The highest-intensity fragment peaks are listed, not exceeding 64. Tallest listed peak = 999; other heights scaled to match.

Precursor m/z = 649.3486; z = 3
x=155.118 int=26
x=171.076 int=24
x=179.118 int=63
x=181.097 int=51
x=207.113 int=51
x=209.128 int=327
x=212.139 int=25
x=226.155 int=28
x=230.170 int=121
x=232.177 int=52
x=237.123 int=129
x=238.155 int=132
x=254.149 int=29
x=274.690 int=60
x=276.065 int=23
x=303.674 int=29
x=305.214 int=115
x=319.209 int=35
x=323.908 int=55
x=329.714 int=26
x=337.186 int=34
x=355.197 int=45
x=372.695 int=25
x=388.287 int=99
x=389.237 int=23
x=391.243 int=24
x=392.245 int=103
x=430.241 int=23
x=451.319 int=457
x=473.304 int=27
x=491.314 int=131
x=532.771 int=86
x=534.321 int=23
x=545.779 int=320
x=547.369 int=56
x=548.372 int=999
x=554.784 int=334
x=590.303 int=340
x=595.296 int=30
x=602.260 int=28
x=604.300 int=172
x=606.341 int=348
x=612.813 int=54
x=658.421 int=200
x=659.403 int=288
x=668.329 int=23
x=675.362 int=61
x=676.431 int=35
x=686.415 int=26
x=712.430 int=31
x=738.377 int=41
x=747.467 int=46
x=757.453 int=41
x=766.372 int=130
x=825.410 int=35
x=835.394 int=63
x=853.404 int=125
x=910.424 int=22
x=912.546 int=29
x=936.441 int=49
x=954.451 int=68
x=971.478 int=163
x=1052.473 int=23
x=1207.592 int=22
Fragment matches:
451.319,y1
548.372,y2
274.690,y2^2
676.431,y3
747.467,y4
392.245,b1
491.314,b2
658.421,y3-H2O
659.403,y3-NH3
473.304,b2-H2O
835.394,b5-NH3
936.441,b6-NH3
305.214,cleaved tag
Peptide: [TMTpro]-SVNC[Carbamidomethyl]STM[Oxidation]VAQPK[TMTpro] - very high, 99%
Mods: a TMTpro tag on the N-terminus, carbamidomethylation on C4, oxidation on M7 and a TMTpro tag on K12
Molecular formula: C69[13C]14H142N18[15N]4O26S2
Calculated monoisotopic mass: 1945.0258 Da
Source protein: Septin (Septin7, A2VCW8)
Organism: Rattus norvegicus

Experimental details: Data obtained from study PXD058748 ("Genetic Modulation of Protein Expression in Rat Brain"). Sample: Rattus norvegicus. Proteins were cut into peptides with trypsin. The instrument in this experiment was Orbitrap Fusion; ions were fragmented by HCD.